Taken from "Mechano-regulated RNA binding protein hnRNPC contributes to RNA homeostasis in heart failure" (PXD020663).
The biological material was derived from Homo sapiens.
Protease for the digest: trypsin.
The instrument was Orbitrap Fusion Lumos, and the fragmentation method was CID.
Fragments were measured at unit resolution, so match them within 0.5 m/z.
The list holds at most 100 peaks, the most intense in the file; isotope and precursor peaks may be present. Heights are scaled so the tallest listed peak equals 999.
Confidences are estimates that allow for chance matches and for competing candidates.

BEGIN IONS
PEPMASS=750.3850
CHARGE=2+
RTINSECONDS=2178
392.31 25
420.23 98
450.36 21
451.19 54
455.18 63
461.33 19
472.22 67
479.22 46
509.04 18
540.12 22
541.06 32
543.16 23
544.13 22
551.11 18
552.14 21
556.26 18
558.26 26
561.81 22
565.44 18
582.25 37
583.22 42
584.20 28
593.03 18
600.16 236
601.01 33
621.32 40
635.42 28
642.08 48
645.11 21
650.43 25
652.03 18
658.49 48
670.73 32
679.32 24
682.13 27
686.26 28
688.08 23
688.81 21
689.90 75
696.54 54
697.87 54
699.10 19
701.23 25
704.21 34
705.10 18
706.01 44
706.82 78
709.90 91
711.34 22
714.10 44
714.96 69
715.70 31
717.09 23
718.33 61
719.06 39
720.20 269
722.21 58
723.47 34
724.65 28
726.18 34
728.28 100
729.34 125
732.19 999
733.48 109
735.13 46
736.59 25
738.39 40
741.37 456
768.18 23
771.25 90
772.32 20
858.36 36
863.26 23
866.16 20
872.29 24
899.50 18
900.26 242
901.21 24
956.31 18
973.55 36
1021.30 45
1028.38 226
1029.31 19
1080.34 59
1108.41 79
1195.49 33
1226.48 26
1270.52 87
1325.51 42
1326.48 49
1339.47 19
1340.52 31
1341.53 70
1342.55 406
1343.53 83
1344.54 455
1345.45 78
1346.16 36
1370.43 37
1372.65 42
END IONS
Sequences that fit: {"(tmtpro)-SSYEEQPTVR": "99%"}
Modifications: a TMTpro tag on the N-terminus
Chemical formula: C58[13C]7H103N15[15N]2O23
Error: -2.3 ppm
Explained intensity: 28%
Protein's organism: Homo sapiens
Precursor neutral mass: 1498.755 Da
Stretches of unproven order: S1-S2, P7-T8
Labelled peaks:
- 741.37: parent-H2O++
- 900.26: b5
- 600.16: y5
- 1028.38: b6
- 729.34: y6
- 771.25: b4
- 472.22: y4
- 455.18: y4-NH3
- 451.19: a2
- 479.22: b2
- 1021.30: y8
- 583.22: y5-NH3
- 1325.51: b9
- 582.25: y5-H2O
- 858.36: y7
- 601.01: y5 isotope
- 1226.48: b8
- 901.21: b5 isotope
- 872.29: a5
- 711.34: y6-H2O
- 772.32: b4 isotope
- 1029.31: b6 isotope